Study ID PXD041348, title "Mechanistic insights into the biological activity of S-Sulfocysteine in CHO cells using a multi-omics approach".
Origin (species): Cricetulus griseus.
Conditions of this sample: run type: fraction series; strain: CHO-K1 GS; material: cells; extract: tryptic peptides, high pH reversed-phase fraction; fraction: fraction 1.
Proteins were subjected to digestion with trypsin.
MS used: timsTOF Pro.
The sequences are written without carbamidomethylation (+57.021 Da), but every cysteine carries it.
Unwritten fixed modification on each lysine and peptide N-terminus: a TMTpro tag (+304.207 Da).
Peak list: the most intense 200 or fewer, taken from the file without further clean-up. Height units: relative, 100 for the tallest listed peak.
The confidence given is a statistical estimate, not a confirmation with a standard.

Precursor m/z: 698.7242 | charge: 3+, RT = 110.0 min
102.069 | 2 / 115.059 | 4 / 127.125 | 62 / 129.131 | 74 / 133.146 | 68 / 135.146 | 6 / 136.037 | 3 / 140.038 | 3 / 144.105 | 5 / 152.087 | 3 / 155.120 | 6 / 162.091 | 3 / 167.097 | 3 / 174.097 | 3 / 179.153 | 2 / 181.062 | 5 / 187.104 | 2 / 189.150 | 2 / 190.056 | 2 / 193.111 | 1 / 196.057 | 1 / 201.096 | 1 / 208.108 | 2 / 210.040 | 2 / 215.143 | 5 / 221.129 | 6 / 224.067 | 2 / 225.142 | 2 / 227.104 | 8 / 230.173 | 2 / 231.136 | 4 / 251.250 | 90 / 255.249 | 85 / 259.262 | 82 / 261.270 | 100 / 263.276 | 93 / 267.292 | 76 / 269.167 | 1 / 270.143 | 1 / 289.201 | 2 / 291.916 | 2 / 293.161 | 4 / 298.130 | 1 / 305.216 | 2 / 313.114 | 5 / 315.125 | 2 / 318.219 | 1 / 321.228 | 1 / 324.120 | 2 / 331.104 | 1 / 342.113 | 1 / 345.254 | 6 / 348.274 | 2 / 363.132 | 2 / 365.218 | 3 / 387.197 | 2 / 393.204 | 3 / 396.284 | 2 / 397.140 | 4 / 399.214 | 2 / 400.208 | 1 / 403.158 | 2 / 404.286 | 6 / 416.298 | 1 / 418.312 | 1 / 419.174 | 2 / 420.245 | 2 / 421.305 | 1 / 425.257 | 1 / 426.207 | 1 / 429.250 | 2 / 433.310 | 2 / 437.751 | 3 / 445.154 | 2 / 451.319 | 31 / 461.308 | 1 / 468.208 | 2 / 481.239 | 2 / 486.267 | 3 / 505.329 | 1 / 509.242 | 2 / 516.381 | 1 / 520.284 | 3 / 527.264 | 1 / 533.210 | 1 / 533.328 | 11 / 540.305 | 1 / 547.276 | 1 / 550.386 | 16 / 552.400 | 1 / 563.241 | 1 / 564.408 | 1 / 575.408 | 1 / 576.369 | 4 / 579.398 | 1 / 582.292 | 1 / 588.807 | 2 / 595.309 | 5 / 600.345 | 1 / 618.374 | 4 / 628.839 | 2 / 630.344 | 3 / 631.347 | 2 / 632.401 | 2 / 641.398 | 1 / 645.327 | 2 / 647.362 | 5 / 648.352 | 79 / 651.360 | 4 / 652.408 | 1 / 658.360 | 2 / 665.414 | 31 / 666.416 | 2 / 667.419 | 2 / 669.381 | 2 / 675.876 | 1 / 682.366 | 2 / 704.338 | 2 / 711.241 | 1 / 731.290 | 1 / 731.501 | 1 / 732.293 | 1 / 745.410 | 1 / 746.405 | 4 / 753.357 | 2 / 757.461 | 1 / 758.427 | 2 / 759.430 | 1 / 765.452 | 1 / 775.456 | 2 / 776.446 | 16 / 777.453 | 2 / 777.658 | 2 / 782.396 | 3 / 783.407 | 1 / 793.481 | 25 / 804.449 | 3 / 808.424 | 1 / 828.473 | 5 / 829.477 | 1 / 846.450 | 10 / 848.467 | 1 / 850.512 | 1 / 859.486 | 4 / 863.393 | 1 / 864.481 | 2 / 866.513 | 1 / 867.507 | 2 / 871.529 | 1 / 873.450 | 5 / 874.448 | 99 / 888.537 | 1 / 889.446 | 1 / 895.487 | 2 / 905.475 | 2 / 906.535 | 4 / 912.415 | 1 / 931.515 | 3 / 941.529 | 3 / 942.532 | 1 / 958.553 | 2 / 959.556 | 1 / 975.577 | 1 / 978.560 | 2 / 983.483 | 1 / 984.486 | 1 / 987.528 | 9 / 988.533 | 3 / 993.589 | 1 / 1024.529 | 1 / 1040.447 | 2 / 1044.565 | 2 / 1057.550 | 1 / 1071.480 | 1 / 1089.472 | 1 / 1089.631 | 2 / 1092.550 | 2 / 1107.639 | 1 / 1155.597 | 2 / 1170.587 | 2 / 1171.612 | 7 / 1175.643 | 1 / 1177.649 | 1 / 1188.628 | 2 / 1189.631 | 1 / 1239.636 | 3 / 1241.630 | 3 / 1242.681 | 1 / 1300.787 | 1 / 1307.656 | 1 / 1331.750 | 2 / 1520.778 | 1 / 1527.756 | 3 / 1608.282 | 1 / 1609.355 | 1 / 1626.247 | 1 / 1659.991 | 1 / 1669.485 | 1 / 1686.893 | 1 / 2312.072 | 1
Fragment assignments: 127.125: reporter ion, 129.131: reporter ion, 133.146: reporter ion, 135.146: reporter ion, 305.216: tag ion, 404.286: b1, 433.310: y1-H2O, 451.319: y1, 505.329: a2, 533.328: b2, 550.386: y2, 630.344: b3-H2O, 631.347: b3-H2O iso1, 648.352: b3, 665.414: y3, 666.416: y3 iso1, 667.419: y3 iso2, 745.410: b4, 775.456: y4-H2O, 776.446: y4-NH3, 777.453: y4-NH3 iso1, 793.481: y4, 846.450: a5, 874.448: b5, 888.537: y5-H2O, 975.577: y6-H2O, 987.528: b6, 988.533: b6 iso1, 993.589: y6, 1089.631: y7-H2O, 1107.639: y7, 1170.587: b8-H2O, 1188.628: b8, 1189.631: b8 iso1, 1331.750: y9-H2O, 1527.756: b11-NH3
Proposed peptide: VEDPEINSIQDVK
ID confidence: near certain
Other candidates: none in contention
Modified residues: only the fixed ones | Chemical formula: C79[13C]14H154N18[15N]4O31 | Precursor error: +0.3 ppm | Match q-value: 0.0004 | Order not fixed by the main ion series: none